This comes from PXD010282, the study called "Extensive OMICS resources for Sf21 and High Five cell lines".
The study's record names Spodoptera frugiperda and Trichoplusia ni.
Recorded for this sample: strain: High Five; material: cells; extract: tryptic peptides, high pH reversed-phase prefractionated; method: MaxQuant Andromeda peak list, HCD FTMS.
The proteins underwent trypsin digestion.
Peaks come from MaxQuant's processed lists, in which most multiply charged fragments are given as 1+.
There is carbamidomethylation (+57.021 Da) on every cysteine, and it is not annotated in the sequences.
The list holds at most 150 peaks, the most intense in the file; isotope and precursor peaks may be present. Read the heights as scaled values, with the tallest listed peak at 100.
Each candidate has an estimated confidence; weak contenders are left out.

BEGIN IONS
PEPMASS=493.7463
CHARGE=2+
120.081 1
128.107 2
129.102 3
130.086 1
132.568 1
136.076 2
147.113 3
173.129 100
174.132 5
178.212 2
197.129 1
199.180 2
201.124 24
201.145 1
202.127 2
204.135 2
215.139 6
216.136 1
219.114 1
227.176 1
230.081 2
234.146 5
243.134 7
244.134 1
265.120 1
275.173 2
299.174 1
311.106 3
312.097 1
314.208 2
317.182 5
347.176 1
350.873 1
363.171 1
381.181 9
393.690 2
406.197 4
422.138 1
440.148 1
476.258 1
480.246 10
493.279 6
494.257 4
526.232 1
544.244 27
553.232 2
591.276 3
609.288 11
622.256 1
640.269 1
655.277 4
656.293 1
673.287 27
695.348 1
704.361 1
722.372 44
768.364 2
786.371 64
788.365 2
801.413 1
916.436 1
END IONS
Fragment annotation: 147.113 y1 +K, 234.146 y2 +S, 381.181 y3 +M(+15.99), 544.244 y4 +Y, 673.287 y5 +E, 786.371 y6 +L, 393.690 y6 2+, 201.124 b2 +SI, 314.208 b3 +L, 129.102 y1-H2O, 130.086 y1-NH3, 216.136 y2-H2O, 317.182 y3-CH4SO, 363.171 y3-H2O, 480.246 y4-CH4SO, 526.232 y4-H2O, 609.288 y5-CH4SO, 655.277 y5-H2O, 722.372 y6-CH4SO, 768.364 y6-H2O, 173.129 a2, 199.180 internal-IL-CO, 215.139 internal-LE-CO, 227.176 internal-IL, 243.134 internal-LE, 311.106 internal-YM(+15.99), 406.197 internal-LEY, 422.138 internal-EYM(+15.99)-H2O, 440.148 internal-EYM(+15.99), 553.232 internal-LEYM(+15.99), 136.076 immonium Y, 174.132 a2 iso1, 202.127 b2 iso1
Proposed sequence: SILEYM(+15.99)SK [99%]
Modified residues: oxidation on M6
Calculated monoisotopic mass: 985.4790 Da
Mass error: -1.0 ppm
Bond coverage: 6 of 7
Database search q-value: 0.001
Source protein: Immunoglobulin-binding protein 1 (LOC113496598, A0A7E5VU46)
Location: 215-222
Organism: Trichoplusia ni